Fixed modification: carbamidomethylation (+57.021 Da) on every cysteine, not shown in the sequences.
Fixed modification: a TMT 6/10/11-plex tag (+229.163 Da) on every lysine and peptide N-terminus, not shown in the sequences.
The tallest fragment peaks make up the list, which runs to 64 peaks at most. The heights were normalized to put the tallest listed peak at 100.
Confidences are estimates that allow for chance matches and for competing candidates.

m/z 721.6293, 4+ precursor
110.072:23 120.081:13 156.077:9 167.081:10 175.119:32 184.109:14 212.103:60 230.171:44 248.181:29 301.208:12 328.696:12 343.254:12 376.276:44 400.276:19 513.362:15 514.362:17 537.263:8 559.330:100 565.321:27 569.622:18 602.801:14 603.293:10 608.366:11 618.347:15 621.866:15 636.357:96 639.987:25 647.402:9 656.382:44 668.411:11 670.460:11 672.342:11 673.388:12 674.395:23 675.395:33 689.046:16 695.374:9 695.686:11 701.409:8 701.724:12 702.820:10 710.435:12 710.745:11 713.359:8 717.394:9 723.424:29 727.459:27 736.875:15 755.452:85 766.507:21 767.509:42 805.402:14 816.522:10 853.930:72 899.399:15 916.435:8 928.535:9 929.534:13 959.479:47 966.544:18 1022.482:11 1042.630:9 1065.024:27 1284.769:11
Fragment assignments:
175.12  y1 +R
899.40  y6
736.88  y9++ +ESK
805.40  y10++ +H
853.93  y11++ +P
569.62  y11+++
959.48  y13++ +PN
639.99  y13+++
1065.02  y15++ +PN
343.25  b1 +L
559.33  b3 +TD
656.38  b4 +P
755.45  b5 +V
966.54  b7 +PN
727.46  a5
110.07  imm H
230.17  whole tag
Match: LTDPVPNPNPHESKPWYYDR 99%
Modifications: only the fixed ones; Intensity explained: 43%; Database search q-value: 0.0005; Protein: 1-phosphatidylinositol 4,5-bisphosphate phosphodiesterase gamma-2 (Plcg2, P24135); Protein's organism: Rattus norvegicus; Observed mass: 2882.488 Da; Stretches of unproven order: T2-D3, P6-N7, P8-N9, E12-K14, P15-D19

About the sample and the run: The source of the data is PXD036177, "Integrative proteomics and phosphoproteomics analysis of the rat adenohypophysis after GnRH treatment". The specimen is from Rattus norvegicus. Recorded for this sample: material: adenohypophysis; multiplexed conditions: negative control and GnRH (gonadorelin) treated. Enzyme used for proteolysis: trypsin. Recorded with HCD fragmentation (instrument: Q Exactive HF).